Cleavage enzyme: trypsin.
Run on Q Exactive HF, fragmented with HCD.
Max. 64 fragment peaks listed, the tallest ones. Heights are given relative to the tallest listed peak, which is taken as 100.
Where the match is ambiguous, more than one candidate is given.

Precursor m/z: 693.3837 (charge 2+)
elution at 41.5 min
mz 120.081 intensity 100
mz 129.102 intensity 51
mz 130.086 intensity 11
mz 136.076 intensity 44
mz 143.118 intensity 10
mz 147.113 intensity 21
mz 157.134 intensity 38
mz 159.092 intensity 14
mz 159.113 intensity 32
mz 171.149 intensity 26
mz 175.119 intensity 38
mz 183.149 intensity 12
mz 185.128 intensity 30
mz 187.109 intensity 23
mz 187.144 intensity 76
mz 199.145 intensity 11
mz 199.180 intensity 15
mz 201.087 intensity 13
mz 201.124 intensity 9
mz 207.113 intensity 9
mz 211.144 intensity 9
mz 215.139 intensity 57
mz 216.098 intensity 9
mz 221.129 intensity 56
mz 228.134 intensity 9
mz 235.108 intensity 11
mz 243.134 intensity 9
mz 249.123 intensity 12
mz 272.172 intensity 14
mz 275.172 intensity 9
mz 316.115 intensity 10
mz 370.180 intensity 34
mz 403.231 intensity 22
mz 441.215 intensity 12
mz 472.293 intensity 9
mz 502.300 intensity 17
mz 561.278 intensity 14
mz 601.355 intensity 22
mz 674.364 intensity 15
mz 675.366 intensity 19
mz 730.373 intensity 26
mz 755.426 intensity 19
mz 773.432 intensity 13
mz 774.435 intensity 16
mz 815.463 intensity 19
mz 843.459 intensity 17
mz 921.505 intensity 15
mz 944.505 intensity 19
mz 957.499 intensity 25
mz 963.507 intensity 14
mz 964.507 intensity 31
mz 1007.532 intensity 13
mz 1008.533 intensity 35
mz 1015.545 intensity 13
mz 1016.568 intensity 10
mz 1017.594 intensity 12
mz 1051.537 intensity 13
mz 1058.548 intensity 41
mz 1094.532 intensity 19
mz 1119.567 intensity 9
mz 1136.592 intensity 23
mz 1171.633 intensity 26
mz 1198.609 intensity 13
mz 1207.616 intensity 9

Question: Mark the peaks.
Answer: y1 +R = 175.12 | y2 +P = 272.17 | y4 +SL = 472.29 | y6 +EE = 730.37 | y7 +L = 843.46 | y8 +N = 957.50 | y9 +T = 1058.55 | y10 +L = 1171.63 | b2 +TL = 215.14 | a2 = 187.14

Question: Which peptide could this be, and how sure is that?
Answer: TLLTNLEESLPR
Match probability: 0.99
Alternatives: -